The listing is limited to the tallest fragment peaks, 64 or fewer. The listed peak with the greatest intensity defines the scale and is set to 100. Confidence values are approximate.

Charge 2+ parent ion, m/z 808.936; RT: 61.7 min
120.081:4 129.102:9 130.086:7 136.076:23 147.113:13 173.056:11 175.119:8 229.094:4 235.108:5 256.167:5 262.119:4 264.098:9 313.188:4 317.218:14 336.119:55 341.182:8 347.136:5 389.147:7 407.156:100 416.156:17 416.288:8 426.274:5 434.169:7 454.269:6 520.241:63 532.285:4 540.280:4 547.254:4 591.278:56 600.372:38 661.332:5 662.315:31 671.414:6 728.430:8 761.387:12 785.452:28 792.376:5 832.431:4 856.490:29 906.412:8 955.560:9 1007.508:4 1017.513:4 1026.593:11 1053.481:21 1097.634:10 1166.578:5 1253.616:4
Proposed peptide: (carb)-EYALAAVAGGAPSVGIK
Conf.: 99%
Modified residues: carbamylation on the N-terminus | Calculated mass: 1615.8570 Da | Explained intensity: 81% | Bonds covered: 14 of 16 | Source protein: Proteasome subunit alpha type-2 (PSMA2, P25787) | Protein's organism: Homo sapiens | Neutral mass: 1615.857 Da | Order taken from the database: P12-S13, G15-I16
Ion assignments:
| m/z | ion |
|---|---|
| 147.113 | y1+ |
| 317.218 | y3+ |
| 416.288 | y4+ |
| 600.372 | y6+ |
| 671.414 | y7+ |
| 728.430 | y8+ |
| 785.452 | y9+ |
| 856.490 | y10+ |
| 955.560 | y11+ |
| 1026.593 | y12+ |
| 1097.634 | y13+ |
| 173.056 | b1+ |
| 336.119 | b2+ |
| 407.156 | b3+ |
| 520.241 | b4+ |
| 591.278 | b5+ |
| 662.315 | b6+ |
| 761.387 | b7+ |
| 129.102 | y1-H2O+ |
| 130.086 | y1-NH3+ |
| 389.147 | b3-H2O+ |
| 235.108 | int YA |
| 256.167 | int ALA |
| 313.188 | int AAVA |
| 341.182 | int PSVG |
| 454.269 | int PSVGI |
| 136.076 | immonium Y |

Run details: The sample analysed here came from Homo sapiens. Experimental condition: clinical group: histologically normal; time: adult; material: monocytes; extract: basic reversed-phase peptide fractionation; method: basic reversed-phase fractionation, LTQ Orbitrap Elite; fraction: 25. For these spectra the fragmentation method was HCD.